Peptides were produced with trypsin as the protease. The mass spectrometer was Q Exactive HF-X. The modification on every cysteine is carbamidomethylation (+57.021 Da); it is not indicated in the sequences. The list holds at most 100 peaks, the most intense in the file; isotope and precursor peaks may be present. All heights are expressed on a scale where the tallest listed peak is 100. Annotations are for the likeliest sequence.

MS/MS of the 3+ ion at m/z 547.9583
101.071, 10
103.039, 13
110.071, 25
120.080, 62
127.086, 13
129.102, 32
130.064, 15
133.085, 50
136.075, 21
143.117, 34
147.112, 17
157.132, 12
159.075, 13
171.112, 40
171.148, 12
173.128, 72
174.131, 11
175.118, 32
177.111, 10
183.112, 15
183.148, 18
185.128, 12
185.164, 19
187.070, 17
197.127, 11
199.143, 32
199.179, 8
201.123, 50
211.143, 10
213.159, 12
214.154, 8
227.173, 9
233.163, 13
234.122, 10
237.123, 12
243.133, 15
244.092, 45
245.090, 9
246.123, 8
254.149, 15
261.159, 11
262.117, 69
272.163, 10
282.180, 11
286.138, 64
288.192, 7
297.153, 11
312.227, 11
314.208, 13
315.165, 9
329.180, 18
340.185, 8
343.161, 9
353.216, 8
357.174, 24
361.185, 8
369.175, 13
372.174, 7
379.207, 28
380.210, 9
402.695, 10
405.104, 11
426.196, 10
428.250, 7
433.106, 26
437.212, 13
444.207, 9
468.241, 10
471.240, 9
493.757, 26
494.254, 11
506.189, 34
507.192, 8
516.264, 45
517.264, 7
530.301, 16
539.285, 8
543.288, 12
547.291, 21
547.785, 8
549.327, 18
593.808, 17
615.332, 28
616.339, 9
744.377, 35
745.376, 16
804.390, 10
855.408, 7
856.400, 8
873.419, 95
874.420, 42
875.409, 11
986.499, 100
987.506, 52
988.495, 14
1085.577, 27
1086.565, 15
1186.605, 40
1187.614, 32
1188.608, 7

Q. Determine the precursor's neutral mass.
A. 1640.853 Da [(m/z − 1.00728) × 3].

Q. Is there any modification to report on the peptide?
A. No modifications to list.

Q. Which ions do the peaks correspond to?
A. 110.071: Imm-H; 120.080: Imm-F; 143.117: a2; 159.075: int. DA-CO; 171.112: b2; 173.128: int. VT-CO; 174.131: int. VT-CO M+1; 175.118: y1; 183.112: int. VT-H2O; 185.164: int. VI-CO; 187.070: int. DA; 201.123: int. VT; 213.159: int. VI; 243.133: int. IE; 244.092: int. GDA; 286.138: b3; 314.208: int. TVI; 329.180: a4; 343.161: int. GDAV; 357.174: b4; 372.174: int. IEE; 379.207: y3; 380.210: y3 M+1; 437.212: y7++; 471.240: int. VIEE; 493.757: y8++; 494.254: y8++ M+1; 516.264: y4; 517.264: y4 M+1; 539.285: b6-H2O; 543.288: y9++; 593.808: y10++; 615.332: y5; 616.339: y5 M+1; 744.377: y6; 745.376: y6 M+1; 855.408: y7-H2O; 873.419: y7; 874.420: y7 M+1; 986.499: y8; 987.506: y8 M+1; 1085.577: y9; 1186.605: y10; 1187.614: y10 M+1; 1188.608: y10 M+2

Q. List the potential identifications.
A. LGDAVTVIEEVHGFR
How sure: 0.99

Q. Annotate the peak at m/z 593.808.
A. At m/z 593.808 the ion is y10++, which denotes the last 10 residues (TVIEEVHGFR), charge 2+.

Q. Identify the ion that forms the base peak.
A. m/z 986.499, ion y8, the last 8 residues (IEEVHGFR), charge 1+.